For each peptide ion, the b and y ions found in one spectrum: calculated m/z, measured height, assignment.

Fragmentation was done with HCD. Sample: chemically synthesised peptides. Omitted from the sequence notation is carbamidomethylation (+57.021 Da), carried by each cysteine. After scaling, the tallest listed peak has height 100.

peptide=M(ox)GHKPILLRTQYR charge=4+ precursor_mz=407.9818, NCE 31
175.119 : 11 y1 | 338.182 : 2 y2 | 342.123 : 2 b3 | 362.198 : 3 y5++ | 387.236 : 8 y9+++ | 418.741 : 41 y6++ | 470.218 : 1 b4 | 475.283 : 100 y7++ | 475.621 : 3 y11+++ | 494.628 : 3 y12+++
531.816 : 38 b9++ | 531.825 : 38 y8++ | 567.289 : 6 y4 | 580.351 : 66 y9++ | 644.398 : 12 y10++

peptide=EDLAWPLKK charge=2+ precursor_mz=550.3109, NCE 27
147.113 : 16 y1 | 245.077 : 40 b2 | 275.208 : 12 y2 | 336.216 : 3 y5++ | 358.161 : 24 b3 | 371.734 : 5 y6++ | 388.292 : 4 y3 | 428.276 : 33 y7++ | 429.198 : 16 b4 | 485.345 : 100 y4
485.790 : 14 y8++ | 615.277 : 6 b5 | 671.424 : 44 y5 | 712.330 : 1 b6 | 742.461 : 31 y6 | 825.414 : 1 b7 | 855.545 : 13 y7 | 953.509 : 1 b8 | 970.572 : 3 y8

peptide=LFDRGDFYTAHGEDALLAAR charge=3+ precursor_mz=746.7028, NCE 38
175.119 : 34 y1 | 246.156 : 5 y2 | 261.160 : 3 b2 | 317.193 : 9 y3 | 430.277 : 10 y4 | 526.778 : 18 y10++ | 543.361 : 10 y5 | 614.398 : 52 y6 | 662.309 : 3 b11++ | 704.336 : 39 b6
729.425 : 25 y7 | 812.855 : 13 b14++ | 848.374 : 9 b15++ | 851.405 : 25 b7 | 858.468 : 18 y8 | 915.489 : 100 y9 | 1014.468 : 20 b8 | 1052.548 : 22 y10 | 1115.516 : 17 b9 | 1123.585 : 5 y11
1186.553 : 30 b10

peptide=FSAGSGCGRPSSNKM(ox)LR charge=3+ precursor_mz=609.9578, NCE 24
175.119 : 1 y1 | 235.108 : 23 b2 | 306.145 : 2 b3 | 363.166 : 3 b4 | 440.690 : 2 b9++ | 450.198 : 2 b5 | 474.750 : 1 y8++ | 581.311 : 5 y10++ | 661.327 : 5 y11++ | 689.838 : 21 y12++
733.354 : 25 y13++ | 761.864 : 59 y14++ | 797.383 : 100 y15++ | 840.899 : 47 y16++

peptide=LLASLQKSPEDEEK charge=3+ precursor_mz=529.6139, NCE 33
147.113 : 30 y1 | 227.175 : 47 b2 | 276.155 : 14 y2 | 298.213 : 4 b3 | 373.664 : 7 y6++ | 385.245 : 3 b4 | 405.198 : 8 y3 | 417.180 : 1 y7++ | 481.227 : 5 y8++ | 520.225 : 10 y4
545.257 : 8 y9++ | 601.799 : 15 y10++ | 645.315 : 33 y11++ | 680.833 : 100 y12++ | 737.375 : 34 y13++ | 746.320 : 33 y6 | 833.352 : 35 y7 | 961.447 : 20 y8 | 1089.506 : 5 y9

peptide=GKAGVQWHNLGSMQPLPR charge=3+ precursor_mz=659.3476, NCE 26
175.119 : 8 y1 | 186.124 : 42 b2 | 257.161 : 7 b3 | 272.172 : 15 y2 | 413.251 : 4 b5 | 432.727 : 7 b8++ | 482.309 : 52 y4 | 489.749 : 28 b9++ | 546.291 : 27 b10++ | 574.802 : 7 b11++
610.367 : 5 y5 | 618.318 : 14 b12++ | 625.327 : 13 y11++ | 683.838 : 4 b13++ | 718.367 : 13 y12++ | 741.408 : 13 y6 | 747.867 : 28 b14++ | 782.396 : 4 y13++ | 828.440 : 12 y7 | 831.930 : 5 y14++
860.441 : 39 y15++ | 885.461 : 52 y8 | 895.960 : 100 y16++ | 998.545 : 20 y9 | 1112.588 : 15 y10

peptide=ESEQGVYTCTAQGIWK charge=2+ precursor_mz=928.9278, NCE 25
147.113 : 5 y1 | 217.082 : 2 b2 | 333.192 : 23 y2 | 346.124 : 3 b3 | 446.276 : 3 y3 | 474.183 : 6 b4 | 503.298 : 13 y4 | 531.205 : 7 b5 | 532.763 : 1 y9++ | 614.295 : 2 y10++
630.273 : 16 b6 | 631.356 : 7 y5 | 702.393 : 7 y6 | 756.369 : 7 y13++ | 793.336 : 6 b7 | 803.441 : 8 y7 | 820.891 : 4 y14++ | 864.406 : 1 y15++ | 894.384 : 3 b8 | 963.472 : 22 y8
1064.519 : 41 y9 | 1227.583 : 100 y10 | 1326.651 : 12 y11 | 1354.558 : 2 b12 | 1383.673 : 29 y12 | 1411.579 : 1 b13 | 1511.731 : 4 y13 | 1524.663 : 3 b14 | 1710.743 : 1 b15

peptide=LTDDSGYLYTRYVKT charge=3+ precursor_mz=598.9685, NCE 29
120.066 : 12 y1 | 215.139 : 77 b2 | 248.160 : 61 y2 | 330.166 : 5 b3 | 347.229 : 5 y3 | 384.224 : 1 y6++ | 445.193 : 4 b4 | 465.756 : 4 y7++ | 510.292 : 3 y4 | 522.298 : 6 y8++
532.225 : 1 b5 | 589.246 : 1 b6 | 603.830 : 5 y9++ | 632.340 : 15 y10++ | 643.307 : 1 b11++ | 666.393 : 6 y5 | 675.856 : 32 y11++ | 733.370 : 31 y12++ | 752.310 : 3 b7 | 767.441 : 16 y6
790.883 : 100 y13++ | 841.407 : 78 y14++ | 930.504 : 29 y7 | 1043.588 : 21 y8 | 1206.652 : 4 y9 | 1263.673 : 6 y10 | 1350.705 : 2 y11 | 1448.669 : 1 b12 | 1465.732 : 1 y12

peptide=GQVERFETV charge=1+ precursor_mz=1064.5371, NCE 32
186.087 : 56 b2 | 219.134 : 6 y2 | 285.156 : 48 b3 | 414.198 : 26 b4 | 570.299 : 83 b5 | 651.346 : 85 y5 | 717.368 : 16 b6 | 780.389 : 10 y6 | 846.410 : 100 b7 | 879.457 : 6 y7
947.458 : 34 b8